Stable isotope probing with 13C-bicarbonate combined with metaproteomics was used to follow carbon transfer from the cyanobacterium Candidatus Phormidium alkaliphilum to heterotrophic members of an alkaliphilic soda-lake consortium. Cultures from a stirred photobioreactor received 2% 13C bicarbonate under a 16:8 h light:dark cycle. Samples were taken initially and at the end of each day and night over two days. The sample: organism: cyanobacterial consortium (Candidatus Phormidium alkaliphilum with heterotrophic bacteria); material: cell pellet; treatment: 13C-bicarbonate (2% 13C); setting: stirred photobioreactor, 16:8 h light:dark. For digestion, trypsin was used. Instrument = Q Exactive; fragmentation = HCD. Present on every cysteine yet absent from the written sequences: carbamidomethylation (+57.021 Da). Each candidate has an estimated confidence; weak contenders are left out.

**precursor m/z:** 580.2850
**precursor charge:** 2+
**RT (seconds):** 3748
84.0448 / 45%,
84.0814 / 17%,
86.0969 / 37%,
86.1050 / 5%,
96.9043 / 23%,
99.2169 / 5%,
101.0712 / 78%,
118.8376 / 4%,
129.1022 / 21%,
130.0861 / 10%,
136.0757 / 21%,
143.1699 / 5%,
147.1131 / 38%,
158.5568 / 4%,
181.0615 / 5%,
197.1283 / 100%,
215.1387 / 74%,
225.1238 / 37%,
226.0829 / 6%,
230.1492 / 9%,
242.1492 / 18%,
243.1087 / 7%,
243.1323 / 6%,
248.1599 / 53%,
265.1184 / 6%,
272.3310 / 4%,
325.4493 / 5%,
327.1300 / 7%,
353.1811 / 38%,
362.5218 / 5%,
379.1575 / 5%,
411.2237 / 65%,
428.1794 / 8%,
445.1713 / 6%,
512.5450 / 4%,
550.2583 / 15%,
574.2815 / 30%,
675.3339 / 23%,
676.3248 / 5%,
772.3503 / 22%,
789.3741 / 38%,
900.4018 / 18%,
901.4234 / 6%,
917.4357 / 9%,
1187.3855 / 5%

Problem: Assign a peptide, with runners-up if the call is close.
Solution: ELQNTYYTK (very high, 99%)

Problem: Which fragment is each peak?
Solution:
84.0448: E-H2O immonium
84.0814: K-NH3 immonium
86.0969: L/I immonium
101.0712: Q immonium
129.1022: y(1)-H2O
130.0861: y(1)-NH3
136.0757: Y immonium
147.1131: y(1)
215.1387: a(2)
225.1238: b(2)-H2O
230.1492: y(2)-H2O
242.1492: LQ internal
243.1087: QN internal
243.1323: b(2)
248.1599: y(2)
265.1184: TY internal
353.1811: b(3)-H2O
379.1575: NTY internal
411.2237: y(3)
428.1794: TYY internal
574.2815: y(4)
675.3339: y(5)
772.3503: y(6)-NH3
789.3741: y(6)
900.4018: y(7)-NH3
917.4357: y(7)

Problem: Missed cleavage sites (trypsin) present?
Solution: It has none.